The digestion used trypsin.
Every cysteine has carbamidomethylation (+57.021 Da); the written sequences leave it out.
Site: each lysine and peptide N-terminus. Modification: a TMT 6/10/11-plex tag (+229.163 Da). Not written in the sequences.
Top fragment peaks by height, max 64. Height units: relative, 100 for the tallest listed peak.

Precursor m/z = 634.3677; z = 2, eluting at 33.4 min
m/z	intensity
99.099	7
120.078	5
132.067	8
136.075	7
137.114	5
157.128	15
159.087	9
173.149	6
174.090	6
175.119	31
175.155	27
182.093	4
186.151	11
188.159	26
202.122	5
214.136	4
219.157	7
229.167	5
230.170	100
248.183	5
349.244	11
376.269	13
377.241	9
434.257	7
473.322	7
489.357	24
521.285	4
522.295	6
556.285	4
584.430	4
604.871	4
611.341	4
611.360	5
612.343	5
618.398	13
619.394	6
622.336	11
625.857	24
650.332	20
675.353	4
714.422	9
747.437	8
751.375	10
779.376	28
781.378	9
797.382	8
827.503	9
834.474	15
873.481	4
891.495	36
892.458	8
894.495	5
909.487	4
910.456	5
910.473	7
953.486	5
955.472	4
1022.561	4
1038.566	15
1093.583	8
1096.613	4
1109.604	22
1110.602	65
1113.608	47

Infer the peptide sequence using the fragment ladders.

At charge 2+, a precursor m/z of 634.3677 gives a neutral mass of 1266.721 Da.

y series, C-terminal residue first, counted from water plus a proton (19.018):
y1 376.269: +357.251 = K(+229.16)
y2 489.357: +113.088 = L/I
y3 618.398: +129.041 = E
y4 747.437: +129.039 = E
y5 834.474: +87.037 = S
y6 891.495: +57.021 = G
Subtract the last y ion from the whole peptide (MH+): 376.23 = F with the terminal +229.16

From the N-terminus, the b series, with one proton (1.007) as its origin:
b1 377.241: +376.234 = F with the terminal +229.16
b2 434.257: +57.016 = G
b3 521.285: +87.028 = S
b4 650.332: +129.047 = E
b5 779.376: +129.044 = E
b6 892.458: +113.082 = L/I
MH+ minus water minus the last b ion: 357.26 = K(+229.16)

Answer: the peptide is FGSEELK, with calculated mass 1266.723 Da. The mass differences alone cannot distinguish L from I.

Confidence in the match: 0.99
Fragment annotation: 376.269 = y1, 489.357 = y2, 618.398 = y3, 747.437 = y4, 834.474 = y5, 891.495 = y6, 377.241 = b1, 434.257 = b2, 521.285 = b3, 650.332 = b4, 779.376 = b5, 892.458 = b6, 873.481 = y6-H2O, 349.244 = a1, 622.336 = a4, 751.375 = a5, 625.857 = precursor-NH3 2+, 120.078 = F immonium, 230.170 = intact tag